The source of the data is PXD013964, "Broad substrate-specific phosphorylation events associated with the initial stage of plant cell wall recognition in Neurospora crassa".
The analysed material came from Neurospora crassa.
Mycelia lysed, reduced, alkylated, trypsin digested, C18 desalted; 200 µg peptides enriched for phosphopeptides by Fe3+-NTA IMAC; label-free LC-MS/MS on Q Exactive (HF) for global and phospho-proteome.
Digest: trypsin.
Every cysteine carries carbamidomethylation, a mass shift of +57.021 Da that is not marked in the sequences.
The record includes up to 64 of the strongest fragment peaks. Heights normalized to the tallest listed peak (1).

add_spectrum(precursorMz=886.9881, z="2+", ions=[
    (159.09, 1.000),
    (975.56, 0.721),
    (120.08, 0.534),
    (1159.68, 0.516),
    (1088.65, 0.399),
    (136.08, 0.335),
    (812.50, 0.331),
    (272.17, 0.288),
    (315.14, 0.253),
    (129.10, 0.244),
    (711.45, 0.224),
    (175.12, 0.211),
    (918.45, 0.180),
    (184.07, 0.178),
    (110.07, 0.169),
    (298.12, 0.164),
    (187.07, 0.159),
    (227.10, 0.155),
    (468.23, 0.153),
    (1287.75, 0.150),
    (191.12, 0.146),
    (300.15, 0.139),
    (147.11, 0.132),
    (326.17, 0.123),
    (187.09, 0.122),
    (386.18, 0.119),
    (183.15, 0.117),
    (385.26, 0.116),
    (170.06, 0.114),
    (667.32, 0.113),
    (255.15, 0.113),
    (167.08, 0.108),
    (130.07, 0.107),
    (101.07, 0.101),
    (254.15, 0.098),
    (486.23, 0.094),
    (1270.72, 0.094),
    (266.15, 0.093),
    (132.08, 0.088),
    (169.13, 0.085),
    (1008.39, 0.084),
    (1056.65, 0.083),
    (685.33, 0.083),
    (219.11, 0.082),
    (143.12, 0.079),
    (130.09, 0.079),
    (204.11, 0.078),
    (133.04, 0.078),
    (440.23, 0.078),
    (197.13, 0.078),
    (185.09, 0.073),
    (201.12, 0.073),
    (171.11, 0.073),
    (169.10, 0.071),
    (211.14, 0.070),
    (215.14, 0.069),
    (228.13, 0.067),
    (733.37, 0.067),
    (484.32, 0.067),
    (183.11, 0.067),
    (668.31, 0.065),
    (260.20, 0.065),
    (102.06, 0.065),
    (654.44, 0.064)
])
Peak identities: 101.07 imm. Q; 102.06 a1; 136.08 imm. Y; 143.12 internal GI-CO; 159.09 imm. W; 171.11 internal GI; 175.12 y1; 183.15 internal LP-CO; 187.07 b2; 211.14 internal LP; 228.13 internal GGI; 255.15 y2-NH3; 272.17 y2; 300.15 b3; 315.14 internal WQ; 385.26 y3; 386.18 internal WQA; 468.23 b4-H2O; 484.32 y4; 486.23 b4; 654.44 y6; 667.32 b6-H2O; 668.31 b6-NH3; 685.33 b6; 711.45 y7; 812.50 y8; 975.56 y9; 1088.65 y10; 1159.68 y11; 1270.72 y12-NH3; 1287.75 y12
Candidate sequences:
#1 EGIWQAIYTGGIVLPR (0.99)
Chemical formula: C83H129N21O22 | Mass error: -0.3 ppm | Species: Neurospora crassa | Order not shown by the fragments: E1-G2, G11-I12